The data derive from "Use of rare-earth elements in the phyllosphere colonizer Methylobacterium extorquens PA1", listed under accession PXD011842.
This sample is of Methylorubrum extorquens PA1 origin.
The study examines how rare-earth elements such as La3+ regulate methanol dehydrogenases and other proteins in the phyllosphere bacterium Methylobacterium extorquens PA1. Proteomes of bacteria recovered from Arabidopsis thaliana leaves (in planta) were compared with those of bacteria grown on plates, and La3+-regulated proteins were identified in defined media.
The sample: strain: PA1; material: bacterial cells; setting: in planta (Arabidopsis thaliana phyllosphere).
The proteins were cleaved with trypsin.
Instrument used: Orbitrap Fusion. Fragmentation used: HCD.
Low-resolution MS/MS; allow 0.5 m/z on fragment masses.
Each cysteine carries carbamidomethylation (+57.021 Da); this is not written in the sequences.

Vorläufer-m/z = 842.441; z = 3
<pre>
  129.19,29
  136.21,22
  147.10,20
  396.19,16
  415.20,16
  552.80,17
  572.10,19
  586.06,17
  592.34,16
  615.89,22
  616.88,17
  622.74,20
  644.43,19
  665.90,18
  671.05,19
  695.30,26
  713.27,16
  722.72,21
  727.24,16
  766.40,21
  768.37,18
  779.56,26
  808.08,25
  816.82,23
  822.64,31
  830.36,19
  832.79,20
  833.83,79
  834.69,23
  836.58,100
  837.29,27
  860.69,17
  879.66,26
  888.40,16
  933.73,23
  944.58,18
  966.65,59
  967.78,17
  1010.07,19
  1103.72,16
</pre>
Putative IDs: unassigned